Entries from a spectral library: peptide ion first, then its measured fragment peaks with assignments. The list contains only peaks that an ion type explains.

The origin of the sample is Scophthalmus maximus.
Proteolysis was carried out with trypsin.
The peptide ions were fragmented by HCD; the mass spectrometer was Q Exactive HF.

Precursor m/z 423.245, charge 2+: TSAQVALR
131.081	7	int(SA-CO)
157.134	4	int(AL-CO)
158.093	3	y1-NH3
159.077	9	int(SA)
161.092	52	a2
171.077	27	b2-H2O
175.120	22	y1
185.129	4	int(AL)
189.087	33	b2
200.103	14	int(AQ)
242.114	21	b3-H2O
260.124	3	b3
271.177	3	y2-NH3
287.136	4	int(SAQ)
288.203	7	y2
293.687	3	y5++
299.172	3	int(AQV)
320.694	2	y6-NH3++
329.207	3	y6++
342.215	3	y3-NH3
359.241	35	y3
388.180	5	b4
458.309	60	y4
569.341	15	y5-NH3
586.368	60	y5
640.377	5	y6-NH3
657.404	100	y6
726.427	4	y7-H2O
727.416	5	y7-NH3
744.437	30	y7
Match probability: 99%

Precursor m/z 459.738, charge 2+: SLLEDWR
158.092	4	y1-NH3
159.092	9	imm W
173.128	100	a2
175.119	53	y1
201.124	32	b2
361.198	49	y2
476.226	13	y3
605.266	29	y4
718.352	75	y5
Match probability: 98%

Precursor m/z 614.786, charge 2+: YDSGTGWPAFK
120.081	24	imm F
129.102	11	y1-H2O
130.086	6	y1-NH3
136.076	100	imm Y
147.113	15	y1
159.092	5	imm W
251.103	26	a2
279.098	31	b2
294.182	10	y2
462.274	55	y4
466.735	8	y9-H2O++
648.351	8	y5
705.370	19	y6
806.425	7	y7
863.441	13	y8
932.459	5	y9-H2O
950.474	40	y9
1065.503	23	y10
Match probability: 99%